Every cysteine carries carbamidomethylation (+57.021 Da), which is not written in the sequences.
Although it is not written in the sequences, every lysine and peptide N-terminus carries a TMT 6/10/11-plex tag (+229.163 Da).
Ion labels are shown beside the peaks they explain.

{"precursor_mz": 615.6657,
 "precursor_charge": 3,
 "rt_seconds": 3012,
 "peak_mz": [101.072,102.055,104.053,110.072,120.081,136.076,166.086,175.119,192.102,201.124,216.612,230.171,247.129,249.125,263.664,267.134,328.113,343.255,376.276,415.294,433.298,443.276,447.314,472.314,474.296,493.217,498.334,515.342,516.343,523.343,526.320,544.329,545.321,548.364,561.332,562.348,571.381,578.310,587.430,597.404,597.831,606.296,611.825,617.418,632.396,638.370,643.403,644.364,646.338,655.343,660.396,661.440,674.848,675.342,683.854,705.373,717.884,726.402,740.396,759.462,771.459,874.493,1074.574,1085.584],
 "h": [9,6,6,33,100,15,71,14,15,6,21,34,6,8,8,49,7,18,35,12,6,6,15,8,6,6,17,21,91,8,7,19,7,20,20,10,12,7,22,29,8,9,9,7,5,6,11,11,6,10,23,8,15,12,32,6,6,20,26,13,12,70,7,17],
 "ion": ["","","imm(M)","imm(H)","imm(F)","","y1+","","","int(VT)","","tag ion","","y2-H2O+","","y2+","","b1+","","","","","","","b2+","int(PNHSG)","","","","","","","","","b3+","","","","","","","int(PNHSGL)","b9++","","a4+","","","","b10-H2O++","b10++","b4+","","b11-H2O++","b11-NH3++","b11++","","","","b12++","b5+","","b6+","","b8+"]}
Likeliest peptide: IMSVVDPNHSGLVTF
Conf.: very strong, 99%
Share of listed intensity explained: 52%; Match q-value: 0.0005; Order taken from the database: P7-N8

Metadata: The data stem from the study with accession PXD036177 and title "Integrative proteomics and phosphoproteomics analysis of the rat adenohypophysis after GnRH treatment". In terms of species, the sample is from Rattus norvegicus. Recorded for this sample: material: adenohypophysis; multiplexed conditions: negative control and GnRH (gonadorelin) treated. Protein cleavage by trypsin. The instrument in this experiment was Q Exactive HF; ions were fragmented by HCD.